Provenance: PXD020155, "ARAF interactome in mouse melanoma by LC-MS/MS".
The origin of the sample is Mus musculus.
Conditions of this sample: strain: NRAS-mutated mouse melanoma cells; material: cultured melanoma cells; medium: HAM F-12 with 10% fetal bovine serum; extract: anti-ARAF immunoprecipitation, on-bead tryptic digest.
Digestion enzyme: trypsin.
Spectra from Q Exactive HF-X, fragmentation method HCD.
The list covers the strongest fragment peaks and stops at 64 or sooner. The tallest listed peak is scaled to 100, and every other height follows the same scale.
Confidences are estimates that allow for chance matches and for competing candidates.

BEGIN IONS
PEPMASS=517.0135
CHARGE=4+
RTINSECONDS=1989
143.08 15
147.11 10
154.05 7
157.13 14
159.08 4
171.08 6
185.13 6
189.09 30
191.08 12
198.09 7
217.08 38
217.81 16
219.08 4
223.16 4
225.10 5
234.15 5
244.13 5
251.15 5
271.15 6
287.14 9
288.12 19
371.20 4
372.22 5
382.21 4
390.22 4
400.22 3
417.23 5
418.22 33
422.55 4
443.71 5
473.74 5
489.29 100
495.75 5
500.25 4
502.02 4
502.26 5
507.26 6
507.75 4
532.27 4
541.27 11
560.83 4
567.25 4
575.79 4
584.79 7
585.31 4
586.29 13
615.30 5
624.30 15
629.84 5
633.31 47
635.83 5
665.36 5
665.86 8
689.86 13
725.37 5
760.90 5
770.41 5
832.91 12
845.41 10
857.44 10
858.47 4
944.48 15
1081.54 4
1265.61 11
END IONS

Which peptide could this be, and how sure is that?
{"SEALGSAALPSHSSAISQHSK": 0.99}

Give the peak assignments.
633.31 → y12 2+
217.08 → b2
189.09 → a2
288.12 → b3
944.48 → y9
143.08 → int AA
624.30 → y12-H2O 2+
157.13 → int AL-CO
689.86 → y13 2+
586.29 → y5
832.91 → y17 2+
541.27 → y10 2+
1265.61 → y12
147.11 → y1
857.44 → y8
287.14 → int GSAA
584.79 → y11 2+
185.13 → int AL
760.90 → y15 2+
225.10 → int SH
725.37 → y14 2+
234.15 → y2
532.27 → y10-H2O 2+
575.79 → y11-H2O 2+
1081.54 → y10
371.20 → y3
159.08 → int SA
567.25 → int PSHSSA
422.55 → y12 3+
400.22 → int AISQ